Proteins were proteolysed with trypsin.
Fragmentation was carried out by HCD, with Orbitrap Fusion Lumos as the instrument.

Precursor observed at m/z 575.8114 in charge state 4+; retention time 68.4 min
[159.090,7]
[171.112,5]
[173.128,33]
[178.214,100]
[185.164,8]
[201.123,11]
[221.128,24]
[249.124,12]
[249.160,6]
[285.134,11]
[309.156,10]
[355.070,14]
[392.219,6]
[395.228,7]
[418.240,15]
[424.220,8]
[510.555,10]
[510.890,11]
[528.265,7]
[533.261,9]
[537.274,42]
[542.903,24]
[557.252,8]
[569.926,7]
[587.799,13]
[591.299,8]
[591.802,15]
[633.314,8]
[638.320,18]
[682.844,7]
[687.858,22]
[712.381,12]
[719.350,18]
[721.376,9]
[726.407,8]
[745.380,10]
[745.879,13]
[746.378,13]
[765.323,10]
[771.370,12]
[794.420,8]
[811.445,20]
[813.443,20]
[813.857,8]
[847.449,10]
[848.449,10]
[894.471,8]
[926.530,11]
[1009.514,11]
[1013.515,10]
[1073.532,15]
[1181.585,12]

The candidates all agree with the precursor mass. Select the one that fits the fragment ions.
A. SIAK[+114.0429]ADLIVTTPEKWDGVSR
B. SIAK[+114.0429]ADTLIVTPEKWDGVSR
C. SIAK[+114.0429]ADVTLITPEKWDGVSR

A. In terms of matched b and y ions, the counts are 13 for A, 9 for B and 9 for C.

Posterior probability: 99%
Peak identities: immonium W 159.090, a2 173.128, b2 201.123, y4 418.240, y7++ 424.220, y9-H2O++ 528.265, y5 533.261, y9++ 537.274, y10++ 587.799, y11++ 638.320, y12++ 687.858, y6 719.350, b7 813.443, y7 847.449, y7 M+1 848.449, b8 926.530, y9 1073.532